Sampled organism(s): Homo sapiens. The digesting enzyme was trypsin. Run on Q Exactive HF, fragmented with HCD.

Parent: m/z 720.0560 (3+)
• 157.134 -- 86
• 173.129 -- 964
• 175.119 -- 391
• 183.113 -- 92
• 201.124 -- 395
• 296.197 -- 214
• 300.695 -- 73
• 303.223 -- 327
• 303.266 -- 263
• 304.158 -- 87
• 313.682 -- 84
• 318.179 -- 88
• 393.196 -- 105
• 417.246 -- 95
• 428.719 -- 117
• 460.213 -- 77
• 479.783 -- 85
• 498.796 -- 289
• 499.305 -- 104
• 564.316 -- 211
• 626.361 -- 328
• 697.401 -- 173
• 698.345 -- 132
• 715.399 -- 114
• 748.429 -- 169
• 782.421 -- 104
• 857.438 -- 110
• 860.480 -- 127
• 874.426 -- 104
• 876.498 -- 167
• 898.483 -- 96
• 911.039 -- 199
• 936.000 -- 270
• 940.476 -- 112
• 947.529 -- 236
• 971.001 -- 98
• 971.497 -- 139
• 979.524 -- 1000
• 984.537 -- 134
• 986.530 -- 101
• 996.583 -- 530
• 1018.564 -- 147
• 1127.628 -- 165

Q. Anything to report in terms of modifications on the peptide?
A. Yes (propionylation on K14).

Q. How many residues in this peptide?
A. Residue count: 18.

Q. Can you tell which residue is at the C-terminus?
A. It is arginine (R).

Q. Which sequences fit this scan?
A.
  TVSPDRLELEAAQK[Propionyl]FLER, fairly high, 90%

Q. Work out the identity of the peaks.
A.
y16 2+: 979.524
a2: 173.129
b2: 201.124
y1: 175.119
y15 2+: 936.000
y7: 947.529
y4: 564.316
y5: 748.429
y6: 876.498
y8: 1018.564
y16-NH3 2+ M+1: 971.497
y16-NH3 2+: 971.001
y3: 417.246
b2-H2O: 183.113
y2: 304.158

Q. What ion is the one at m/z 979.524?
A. The ion at m/z 979.524 is y16 2+, corresponding to the last 16 residues (SPDRLELEAAQKFLER), charge 2+.

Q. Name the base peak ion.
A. The ion at m/z 979.524 is y16 2+, corresponding to the last 16 residues (SPDRLELEAAQKFLER), charge 2+.

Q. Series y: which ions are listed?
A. y1, y2, y3, y4, y5, y6, y7, y8, y15 and y16.